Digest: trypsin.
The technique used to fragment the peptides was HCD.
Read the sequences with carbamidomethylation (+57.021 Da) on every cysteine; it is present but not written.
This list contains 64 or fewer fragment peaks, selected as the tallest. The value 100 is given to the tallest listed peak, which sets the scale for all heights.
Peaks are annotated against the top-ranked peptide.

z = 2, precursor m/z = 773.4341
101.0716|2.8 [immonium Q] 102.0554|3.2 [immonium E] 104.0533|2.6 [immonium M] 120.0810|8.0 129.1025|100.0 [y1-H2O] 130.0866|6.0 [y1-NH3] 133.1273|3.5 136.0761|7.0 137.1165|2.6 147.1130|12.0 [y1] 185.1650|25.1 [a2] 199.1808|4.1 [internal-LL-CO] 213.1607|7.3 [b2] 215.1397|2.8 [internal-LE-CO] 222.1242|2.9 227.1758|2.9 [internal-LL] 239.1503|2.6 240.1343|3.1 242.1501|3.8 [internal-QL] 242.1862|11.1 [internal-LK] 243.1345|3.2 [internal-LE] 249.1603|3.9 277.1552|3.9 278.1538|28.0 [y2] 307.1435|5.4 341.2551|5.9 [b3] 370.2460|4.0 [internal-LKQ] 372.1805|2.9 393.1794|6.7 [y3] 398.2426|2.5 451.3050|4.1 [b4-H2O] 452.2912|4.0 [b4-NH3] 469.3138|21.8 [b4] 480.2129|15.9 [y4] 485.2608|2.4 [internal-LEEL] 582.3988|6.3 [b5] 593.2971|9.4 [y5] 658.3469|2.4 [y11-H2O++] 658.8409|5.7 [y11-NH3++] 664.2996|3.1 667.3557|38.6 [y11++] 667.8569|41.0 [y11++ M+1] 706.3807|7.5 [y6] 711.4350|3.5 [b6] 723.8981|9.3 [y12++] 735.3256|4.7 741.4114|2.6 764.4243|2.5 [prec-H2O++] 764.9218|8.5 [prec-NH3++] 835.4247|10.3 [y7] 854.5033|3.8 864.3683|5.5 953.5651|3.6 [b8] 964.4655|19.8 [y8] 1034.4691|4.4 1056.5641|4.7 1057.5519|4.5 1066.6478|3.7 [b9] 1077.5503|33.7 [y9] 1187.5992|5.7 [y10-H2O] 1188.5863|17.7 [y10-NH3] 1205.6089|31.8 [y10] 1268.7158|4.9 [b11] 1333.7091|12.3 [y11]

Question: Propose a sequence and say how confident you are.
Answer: VLKQLEELLSDMK
ID confidence: 0.99

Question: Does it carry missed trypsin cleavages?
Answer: 1, C-terminal to K3.

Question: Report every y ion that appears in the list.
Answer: y1, y2, y3, y4, y5, y6, y7, y8, y9, y10, y11 and y12.

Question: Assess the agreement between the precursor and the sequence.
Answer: Calc. m/z 773.4315, error +3.4 ppm.